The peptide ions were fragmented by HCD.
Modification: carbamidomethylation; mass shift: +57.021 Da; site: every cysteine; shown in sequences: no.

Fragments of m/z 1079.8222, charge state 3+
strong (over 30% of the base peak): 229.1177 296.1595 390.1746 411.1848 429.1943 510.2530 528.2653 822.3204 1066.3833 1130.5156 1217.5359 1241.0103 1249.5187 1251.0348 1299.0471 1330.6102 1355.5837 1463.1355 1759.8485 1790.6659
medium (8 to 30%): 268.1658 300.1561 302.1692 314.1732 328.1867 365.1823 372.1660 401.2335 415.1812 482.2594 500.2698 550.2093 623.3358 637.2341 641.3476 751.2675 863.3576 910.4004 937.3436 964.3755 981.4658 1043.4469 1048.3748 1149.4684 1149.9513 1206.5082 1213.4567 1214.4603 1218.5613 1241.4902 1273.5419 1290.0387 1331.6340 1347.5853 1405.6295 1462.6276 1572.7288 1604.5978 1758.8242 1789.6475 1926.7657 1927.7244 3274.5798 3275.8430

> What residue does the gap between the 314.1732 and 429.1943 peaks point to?
Difference 115.0211, in line with aspartate (D) (residue mass 115.0269).

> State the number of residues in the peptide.
It contains 29 residues.

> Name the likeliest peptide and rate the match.
1) EALDVIVSLLEEHGQGGNYFEDANSCHSF (0.99)

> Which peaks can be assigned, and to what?
m/z 229.1177: LD internal
m/z 296.1595: b3-H2O
m/z 300.1561: ALD internal
m/z 314.1732: b3
m/z 328.1867: LDV internal
m/z 372.1660: y3-H2O
m/z 390.1746: y3
m/z 411.1848: b4-H2O
m/z 429.1943: b4
m/z 500.2698: a5
m/z 510.2530: b5-H2O
m/z 528.2653: b5
m/z 550.2093: y4
m/z 623.3358: b6-H2O
m/z 637.2341: y5
m/z 641.3476: b6
m/z 822.3204: y7
m/z 937.3436: y8
m/z 1048.3748: y9-H2O
m/z 1066.3833: y9
m/z 1149.4684: y20²⁺
m/z 1213.4567: y10
m/z 1214.4603: y10+i
m/z 1241.0103: y22-NH3²⁺
m/z 1249.5187: y22²⁺
m/z 1290.0387: y23-H2O²⁺
m/z 1299.0471: y23²⁺
m/z 1355.5837: y24²⁺
m/z 1462.6276: y26²⁺
m/z 1463.1355: y26²⁺+i
m/z 1604.5978: y14
m/z 1926.7657: y17

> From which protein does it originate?
Secernin-1 (SCRN1, Q12765), residues 125 to 153.

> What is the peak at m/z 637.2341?
Ion y5 is the peak at m/z 637.2341: the last 5 residues (SCHSF), charge 1+.

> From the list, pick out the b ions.
b3, b4, b5 and b6.

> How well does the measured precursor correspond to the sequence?
m/z calculated: 1079.8192. Resulting error: +2.8 ppm.